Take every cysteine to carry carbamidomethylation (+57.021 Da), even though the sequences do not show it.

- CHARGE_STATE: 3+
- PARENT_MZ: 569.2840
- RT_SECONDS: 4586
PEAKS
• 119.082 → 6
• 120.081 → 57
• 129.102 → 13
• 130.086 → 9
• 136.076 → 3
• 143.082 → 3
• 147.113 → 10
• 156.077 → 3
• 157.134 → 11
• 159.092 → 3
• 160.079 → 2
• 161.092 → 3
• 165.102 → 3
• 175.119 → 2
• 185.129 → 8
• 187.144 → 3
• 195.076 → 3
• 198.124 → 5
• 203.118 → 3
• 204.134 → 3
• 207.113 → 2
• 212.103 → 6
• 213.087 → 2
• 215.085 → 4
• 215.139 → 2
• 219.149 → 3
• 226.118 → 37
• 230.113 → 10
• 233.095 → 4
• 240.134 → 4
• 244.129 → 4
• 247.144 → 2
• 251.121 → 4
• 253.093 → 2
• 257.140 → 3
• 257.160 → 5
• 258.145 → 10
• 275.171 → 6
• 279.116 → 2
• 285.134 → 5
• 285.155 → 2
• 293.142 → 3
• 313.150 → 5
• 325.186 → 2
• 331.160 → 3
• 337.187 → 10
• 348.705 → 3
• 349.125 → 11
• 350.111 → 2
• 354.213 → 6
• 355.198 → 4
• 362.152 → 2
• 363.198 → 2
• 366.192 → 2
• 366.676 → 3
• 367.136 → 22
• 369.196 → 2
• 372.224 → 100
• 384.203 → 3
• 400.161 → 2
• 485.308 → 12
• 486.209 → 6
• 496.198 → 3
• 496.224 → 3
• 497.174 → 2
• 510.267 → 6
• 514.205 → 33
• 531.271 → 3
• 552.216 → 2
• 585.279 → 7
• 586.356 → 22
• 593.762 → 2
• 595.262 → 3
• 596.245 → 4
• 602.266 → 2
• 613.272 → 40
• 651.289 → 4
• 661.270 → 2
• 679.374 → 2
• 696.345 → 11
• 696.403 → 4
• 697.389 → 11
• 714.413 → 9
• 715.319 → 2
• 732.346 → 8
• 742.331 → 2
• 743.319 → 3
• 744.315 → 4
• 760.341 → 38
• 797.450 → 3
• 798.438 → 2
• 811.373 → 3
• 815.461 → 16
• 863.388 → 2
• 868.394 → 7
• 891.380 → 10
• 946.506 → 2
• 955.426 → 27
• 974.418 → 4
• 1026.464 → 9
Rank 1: NDHFVFMTQTLPQK
Posterior probability: 0.99
Formula: C77H116N20O22S | Monoisotopic mass: 1704.8294 Da | Mass error: +0.5 ppm | Backbone bonds with an ion: 12 of 13 | Order not shown by the fragments: D2-H3
Annotation:
y1	147.113
y2	275.171
y3	372.224
y4	485.308
y5	586.356
y6	714.413
y7	815.461
y8	946.506
y13+++	531.271
b3	367.136
b4	514.205
b5	613.272
b6	760.341
b7	891.380
y1-H2O	129.102
y1-NH3	130.086
y2-H2O	257.160
y2-NH3	258.145
y3-H2O	354.213
y3-NH3	355.198
y6-H2O	696.403
y6-NH3	697.389
y6-H2O++	348.705
y7-H2O	797.450
y7-NH3	798.438
b3-H2O	349.125
b3-NH3	350.111
b4-H2O	496.198
b4-NH3	497.174
b5-H2O	595.262
b5-NH3	596.245
b6-H2O	742.331
b6-NH3	743.319
b8-H2O	974.418
b10-H2O++	602.266
a4	486.209
a5	585.279
a6	732.346
a7	863.388
TL-CO internal	187.144
PQ-CO internal	198.124
TQ-H2O internal	212.103
MT-H2O internal	215.085
TL internal	215.139
FV-CO internal	219.149
PQ internal	226.118
TQ internal	230.113
MT internal	233.095
FV internal	247.144
FM-CO internal	251.121
DH internal	253.093
HF-CO internal	257.140
FM internal	279.116
HF internal	285.134
TQT-H2O internal	313.150
TQT internal	331.160
HFV internal	384.203
DHF internal	400.161
imm(F)	120.081

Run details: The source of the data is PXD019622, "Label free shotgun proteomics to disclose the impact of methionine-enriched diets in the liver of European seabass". Derived from Dicentrarchus labrax. Sample details: material: liver; time: 85 days of feeding. Digestion enzyme: trypsin. Instrument: Q Exactive.